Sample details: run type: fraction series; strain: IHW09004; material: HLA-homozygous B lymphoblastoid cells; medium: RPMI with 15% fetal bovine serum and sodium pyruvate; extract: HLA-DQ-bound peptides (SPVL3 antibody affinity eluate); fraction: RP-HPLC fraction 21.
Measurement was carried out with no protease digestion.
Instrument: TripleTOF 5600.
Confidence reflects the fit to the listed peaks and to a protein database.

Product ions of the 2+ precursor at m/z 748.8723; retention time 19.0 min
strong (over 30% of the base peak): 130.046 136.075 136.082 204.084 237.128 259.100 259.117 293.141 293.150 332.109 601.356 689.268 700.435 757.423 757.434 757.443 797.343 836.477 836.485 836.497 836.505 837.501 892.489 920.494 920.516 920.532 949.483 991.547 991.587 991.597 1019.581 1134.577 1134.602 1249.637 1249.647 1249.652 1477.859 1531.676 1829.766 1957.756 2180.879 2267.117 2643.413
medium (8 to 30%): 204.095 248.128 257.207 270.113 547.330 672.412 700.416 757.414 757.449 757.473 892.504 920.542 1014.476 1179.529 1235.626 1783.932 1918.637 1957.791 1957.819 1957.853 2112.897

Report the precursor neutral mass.
The value is 1495.730 Da, the product of (m/z − 1.00728) and 2.

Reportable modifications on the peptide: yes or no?
No, nothing to report.

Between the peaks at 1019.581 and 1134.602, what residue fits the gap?
Difference 115.021, in line with aspartate (D) (residue mass 115.027).

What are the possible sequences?
PRFISVGYVDDTQ
Est. probability: 0.99
Next best: none

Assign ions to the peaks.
{"136.075": "imm Y", "248.128": "y2", "601.356": "b5", "700.416": "b6", "757.434": "b7", "797.343": "y7", "920.494": "b8", "991.587": "a9", "1019.581": "b9", "1134.602": "b10", "1249.637": "b11"}

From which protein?
HLA class I histocompatibility antigen, B alpha chain (HLA-B, P01889), residues 44 to 56 (other genes whose proteins hold it: 3).

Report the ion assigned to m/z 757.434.
The ion at m/z 757.434 is b7, corresponding to the first 7 residues (PRFISVG), charge 1+.

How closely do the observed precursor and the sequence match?
The expected m/z is 748.8726, making the error -0.4 ppm.